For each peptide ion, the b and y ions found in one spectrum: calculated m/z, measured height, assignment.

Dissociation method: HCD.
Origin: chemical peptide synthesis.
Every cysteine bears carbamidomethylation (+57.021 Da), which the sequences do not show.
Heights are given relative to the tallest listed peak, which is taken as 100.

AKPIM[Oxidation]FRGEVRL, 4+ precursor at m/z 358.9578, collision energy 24
132.102: 7 = y(1) / 200.139: 7 = b(2) / 279.159: 4 = b(5)(2+) / 288.203: 4 = y(2) / 341.852: 1 = y(8)(3+)
365.222: 6 = y(6)(2+) / 387.271: 9 = y(3) / 410.276: 11 = b(4) / 411.897: 45 = y(10)(3+) / 430.744: 1 = b(7)(2+)
438.756: 100 = y(7)(2+) / 454.596: 71 = y(11)(3+) / 512.274: 44 = y(8)(2+) / 516.314: 7 = y(4) / 568.816: 13 = y(9)(2+)
573.336: 4 = y(5) / 617.342: 48 = y(10)(2+)

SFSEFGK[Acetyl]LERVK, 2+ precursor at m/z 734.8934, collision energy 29
147.113: 19 = y(1) / 235.108: 50 = b(2) / 246.181: 5 = y(2) / 322.140: 19 = b(3) / 402.282: 31 = y(3)
436.272: 4 = y(7)(2+) / 451.182: 16 = b(4) / 509.806: 41 = y(8)(2+) / 531.325: 20 = y(4) / 534.256: 6 = b(9)(2+)
574.327: 15 = y(9)(2+) / 612.306: 5 = b(10)(2+) / 617.843: 87 = y(10)(2+) / 644.409: 39 = y(5) / 691.377: 13 = y(11)(2+)
814.515: 22 = y(6) / 871.536: 100 = y(7) / 1018.604: 76 = y(8) / 1147.647: 27 = y(9) / 1223.605: 13 = b(10)
1234.679: 79 = y(10) / 1322.674: 13 = b(11)

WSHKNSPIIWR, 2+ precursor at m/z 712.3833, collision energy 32
175.119: 16 = y(1) / 274.119: 2 = b(2) / 361.198: 9 = y(2) / 411.178: 17 = b(3) / 419.204: 2 = b(7)(2+)
474.282: 6 = y(3) / 507.298: 10 = y(8)(2+) / 539.273: 10 = b(4) / 575.828: 71 = y(9)(2+) / 587.366: 1 = y(4)
619.344: 22 = y(10)(2+) / 653.315: 4 = b(5) / 684.419: 27 = y(5) / 740.347: 4 = b(6) / 771.451: 30 = y(6)
885.494: 100 = y(7) / 950.484: 2 = b(8) / 1013.589: 57 = y(8) / 1063.568: 1 = b(9) / 1150.648: 8 = y(9)
1237.680: 4 = y(10) / 1249.648: 2 = b(10)

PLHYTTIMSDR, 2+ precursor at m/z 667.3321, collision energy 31
175.119: 26 = y(1) / 211.144: 6 = b(2) / 290.146: 1 = y(2) / 348.203: 37 = b(3) / 377.178: 4 = y(3)
508.218: 8 = y(4) / 511.266: 8 = b(4) / 562.264: 100 = y(9)(2+) / 612.314: 3 = b(5) / 618.806: 11 = y(10)(2+)
621.302: 8 = y(5) / 713.362: 2 = b(6) / 722.350: 21 = y(6) / 823.398: 73 = y(7) / 826.446: 1 = b(7)
986.461: 90 = y(8) / 1123.520: 22 = y(9) / 1236.604: 3 = y(10)

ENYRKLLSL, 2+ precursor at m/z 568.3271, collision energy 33
132.102: 25 = y(1) / 219.134: 100 = y(2) / 244.093: 15 = b(2) / 332.218: 8 = y(3) / 346.180: 2 = b(5)(2+)
402.722: 26 = b(6)(2+) / 446.784: 5 = y(7)(2+) / 459.264: 36 = b(7)(2+) / 502.780: 36 = b(8)(2+) / 503.806: 21 = y(8)(2+)
563.257: 14 = b(4) / 573.397: 5 = y(5) / 691.352: 36 = b(5) / 729.498: 8 = y(6) / 804.436: 56 = b(6)
892.561: 17 = y(7) / 917.520: 60 = b(7) / 1004.552: 8 = b(8) / 1006.604: 4 = y(8)